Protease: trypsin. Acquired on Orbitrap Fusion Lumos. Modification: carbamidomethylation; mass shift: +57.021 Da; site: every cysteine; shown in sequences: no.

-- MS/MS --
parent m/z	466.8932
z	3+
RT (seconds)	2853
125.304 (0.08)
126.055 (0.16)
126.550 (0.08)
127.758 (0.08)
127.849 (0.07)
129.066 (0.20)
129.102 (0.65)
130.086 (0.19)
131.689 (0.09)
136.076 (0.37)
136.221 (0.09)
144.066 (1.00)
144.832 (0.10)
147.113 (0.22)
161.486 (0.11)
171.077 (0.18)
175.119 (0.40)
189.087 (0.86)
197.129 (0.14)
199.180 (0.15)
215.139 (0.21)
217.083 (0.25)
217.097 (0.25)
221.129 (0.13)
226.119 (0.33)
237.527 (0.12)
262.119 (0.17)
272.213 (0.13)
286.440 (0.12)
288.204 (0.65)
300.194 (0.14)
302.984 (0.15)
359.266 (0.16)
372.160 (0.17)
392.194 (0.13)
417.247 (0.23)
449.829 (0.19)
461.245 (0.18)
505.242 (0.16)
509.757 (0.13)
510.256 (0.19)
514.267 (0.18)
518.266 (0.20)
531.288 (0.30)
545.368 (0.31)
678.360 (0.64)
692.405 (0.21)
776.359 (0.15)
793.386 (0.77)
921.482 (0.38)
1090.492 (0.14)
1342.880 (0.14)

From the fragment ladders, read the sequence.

The precursor, m/z 466.8932 with charge state 3+, has neutral mass 1397.658 Da.

The y series goes from the C-terminus, and its starting value is water plus a proton (19.018):
y1 175.119: +156.101 = R
y2 288.204: +113.085 = L/I
y3 417.247: +129.043 = E
y4 531.288: +114.041 = N
y5 678.360: +147.072 = F
y6 793.386: +115.026 = D
y7 921.482: +128.096 = K
Step from the final y ion to the whole peptide (MH+): 477.18 = a gap of unknown composition

That gives {477.18}KDFNELR; these steps do not settle the rest. L is written for L/I.

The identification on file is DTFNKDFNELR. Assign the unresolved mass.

477.18: DTFN, 477.186 by calculation
The whole peptide comes to 1397.658 Da, against 1397.658 measured.

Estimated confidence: 0.99
Annotated peaks: {"y1": 175.12, "y2": 288.20, "y3": 417.25, "y4": 531.29, "y5": 678.36, "y6": 793.39, "y7": 921.48, "y7(2+)": 461.25, "y8(2+)": 518.27, "b2": 217.08, "y4-17": 514.27, "y6-17": 776.36, "y8-17(2+)": 509.76, "a2": 189.09, "int FN": 262.12, "int FNKD": 505.24}